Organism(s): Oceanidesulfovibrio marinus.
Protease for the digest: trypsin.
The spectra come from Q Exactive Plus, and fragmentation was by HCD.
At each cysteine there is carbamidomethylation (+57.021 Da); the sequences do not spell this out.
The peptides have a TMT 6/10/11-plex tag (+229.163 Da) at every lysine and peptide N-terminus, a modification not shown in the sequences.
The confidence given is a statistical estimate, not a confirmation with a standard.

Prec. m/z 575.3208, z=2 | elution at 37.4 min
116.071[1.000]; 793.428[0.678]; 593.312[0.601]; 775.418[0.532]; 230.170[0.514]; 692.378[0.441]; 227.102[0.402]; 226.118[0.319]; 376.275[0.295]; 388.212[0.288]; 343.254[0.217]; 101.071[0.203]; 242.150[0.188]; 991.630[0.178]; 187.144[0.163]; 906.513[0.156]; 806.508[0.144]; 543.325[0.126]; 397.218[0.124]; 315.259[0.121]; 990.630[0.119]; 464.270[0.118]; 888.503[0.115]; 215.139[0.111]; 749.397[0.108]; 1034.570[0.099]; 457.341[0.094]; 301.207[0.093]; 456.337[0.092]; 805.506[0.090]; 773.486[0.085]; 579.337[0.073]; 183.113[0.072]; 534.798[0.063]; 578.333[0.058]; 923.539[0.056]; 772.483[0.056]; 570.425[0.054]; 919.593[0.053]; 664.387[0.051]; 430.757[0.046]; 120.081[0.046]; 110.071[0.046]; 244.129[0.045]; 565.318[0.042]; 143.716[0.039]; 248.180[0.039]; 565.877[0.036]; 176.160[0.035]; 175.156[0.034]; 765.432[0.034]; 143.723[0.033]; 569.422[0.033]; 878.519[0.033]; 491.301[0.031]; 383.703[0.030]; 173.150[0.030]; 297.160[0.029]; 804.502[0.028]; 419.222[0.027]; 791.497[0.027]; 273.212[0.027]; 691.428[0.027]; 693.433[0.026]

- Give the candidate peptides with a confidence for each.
  AYEVTLQP (near certain)

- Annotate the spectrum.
  116.07 (y1) | 244.13 (y2) | 301.21 (b1) | 464.27 (b2) | 593.31 (b3) | 692.38 (b4) | 793.43 (b5) | 906.51 (b6) | 1034.57 (b7) | 226.12 (y2-18) | 227.10 (y2-17) | 775.42 (b5-18) | 888.50 (b6-18) | 273.21 (a1) | 565.32 (a3) | 664.39 (a4) | 765.43 (a5) | 878.52 (a6) | 187.14 (int TL-28) | 215.14 (int TL) | 242.15 (int LQ) | 101.07 (Q immonium) | 230.17 (cleaved tag)